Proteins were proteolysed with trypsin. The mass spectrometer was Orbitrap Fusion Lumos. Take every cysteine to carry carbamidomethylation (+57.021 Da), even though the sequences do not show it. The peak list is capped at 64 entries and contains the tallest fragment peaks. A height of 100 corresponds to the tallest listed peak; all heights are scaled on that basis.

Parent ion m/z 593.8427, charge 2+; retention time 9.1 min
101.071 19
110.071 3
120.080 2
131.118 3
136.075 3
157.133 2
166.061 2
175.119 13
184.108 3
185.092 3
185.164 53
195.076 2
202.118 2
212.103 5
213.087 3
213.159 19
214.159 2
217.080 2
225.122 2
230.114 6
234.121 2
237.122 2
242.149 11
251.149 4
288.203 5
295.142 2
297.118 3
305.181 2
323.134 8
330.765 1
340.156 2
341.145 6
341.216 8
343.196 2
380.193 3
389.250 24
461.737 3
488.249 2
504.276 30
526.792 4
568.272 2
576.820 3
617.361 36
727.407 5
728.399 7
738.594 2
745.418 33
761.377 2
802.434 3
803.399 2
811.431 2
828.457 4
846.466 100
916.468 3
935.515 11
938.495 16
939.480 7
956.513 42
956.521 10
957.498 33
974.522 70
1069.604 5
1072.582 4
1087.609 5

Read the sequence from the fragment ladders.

The neutral mass is 1185.671 Da for the 2+ precursor at m/z 593.8427.

Starting from water plus a proton (19.018), the y series reads from the C-terminus:
y1 175.119: +156.101 = R
y2 288.203: +113.084 = L/I
y3 389.250: +101.047 = T
y4 504.276: +115.026 = D
y5 617.361: +113.085 = L/I
y6 745.418: +128.057 = Q
y7 846.466: +101.048 = T
y8 974.522: +128.056 = Q
y9 1087.609: +113.087 = L/I
Last y -> MH+ (whole peptide): 99.07 = V

b-ion series, N-terminus onward, starting at 1.007 (a proton):
b2 213.159: +212.152 = a gap that fits L/I + V (order open)
b3 341.216: +128.057 = Q

For the matched peptide, VLQTQLDTLR, the calculated mass is 1185.672 Da. The mass differences alone cannot distinguish L from I.

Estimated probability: 99%
What each peak is: [(101.071, "Q immonium"), (175.119, "y1"), (185.164, "a2"), (202.118, "int QT-CO"), (212.103, "int QT-H2O"), (213.159, "b2"), (217.080, "int DT"), (230.114, "int QT"), (242.149, "int LQ"), (288.203, "y2"), (341.216, "b3"), (343.196, "int LQT"), (389.250, "y3"), (504.276, "y4"), (617.361, "y5"), (727.407, "y6-H2O"), (728.399, "y6-NH3"), (745.418, "y6"), (828.457, "y7-H2O"), (846.466, "y7"), (956.513, "y8-H2O"), (957.498, "y8-NH3"), (974.522, "y8"), (1069.604, "y9-H2O"), (1087.609, "y9")]